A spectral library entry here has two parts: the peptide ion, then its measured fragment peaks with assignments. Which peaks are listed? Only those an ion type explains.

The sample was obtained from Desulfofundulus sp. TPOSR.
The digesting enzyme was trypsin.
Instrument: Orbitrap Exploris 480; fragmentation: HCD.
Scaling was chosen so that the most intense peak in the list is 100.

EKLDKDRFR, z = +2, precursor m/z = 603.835
112.088 2 immonium R-17
157.110 2 y1-18
175.119 9 y1
240.136 7 b2-18
258.148 2 b2
322.188 5 y2
352.701 1 y5-17(2+)
353.219 2 b3-18
361.210 19 y5(2+)
371.232 3 b3
418.726 3 y6(2+)
461.267 2 y3-17
466.755 1 y7-17(2+)
468.245 4 b4-18
475.265 7 y7(2+)
478.290 17 y3
486.257 8 b4
530.312 2 y8-18(2+)
530.804 7 y8-17(2+)
539.314 22 y8(2+)
576.293 2 y4-17
593.315 1 y4
594.830 100 p-18(2+)
614.354 1 b5
703.407 4 y5-18
704.389 4 y5-17
711.373 7 b6-18
721.414 12 y5
729.381 7 b6
818.437 1 y6-18
819.412 5 y6-17
836.442 3 y6
885.484 2 b7
931.521 1 y7-18
932.501 6 y7-17
949.527 3 y7
1004.553 2 a8
1032.552 5 b8
Probability: 0.99

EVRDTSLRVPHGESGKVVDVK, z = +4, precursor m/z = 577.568
110.072 10 immonium H
129.103 47 y1-18
130.087 14 y1-17
147.113 45 y1
201.125 6 a2
228.172 6 y2-18
246.182 100 y2
416.252 10 y8(2+)
430.905 6 b11(3+)
431.243 7 b11(3+) isotope
449.914 7 b12(3+)
479.262 6 b8(2+)
492.926 14 b13(3+)
500.250 11 b4
509.287 6 y10(2+)
521.939 6 b14(3+)
528.797 7 b9(2+)
545.306 7 y20(4+)
559.345 8 y5
573.065 13 p-18(4+)
573.314 27 p-17(4+)
583.641 43 b16(3+)
603.344 8 y17(3+)
616.663 27 b17(3+)
645.855 21 b11(2+)
649.686 14 b18(3+)
674.368 6 b12(2+)
688.031 97 b19(3+)
721.058 9 b20(3+)
738.884 17 b13(2+)
782.412 7 b14(2+)
810.909 15 b15(2+)
831.500 7 y8
874.964 17 b16(2+)
924.495 6 b17(2+)
Probability: 0.99

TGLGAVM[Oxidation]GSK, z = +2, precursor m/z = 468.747
101.108 11 immonium K
129.103 82 y1-18
130.087 9 y1-17
131.082 11 a2
147.114 12 y1
159.078 28 b2
291.168 9 y3
374.209 9 y4-64
389.714 14 y8(2+)
438.200 8 y4
537.274 11 y5
544.311 9 y6-64
601.333 38 y7-64
608.315 15 y6
665.331 100 y7
771.443 12 y9-64
778.416 11 y8
835.440 14 y9
Probability: 0.99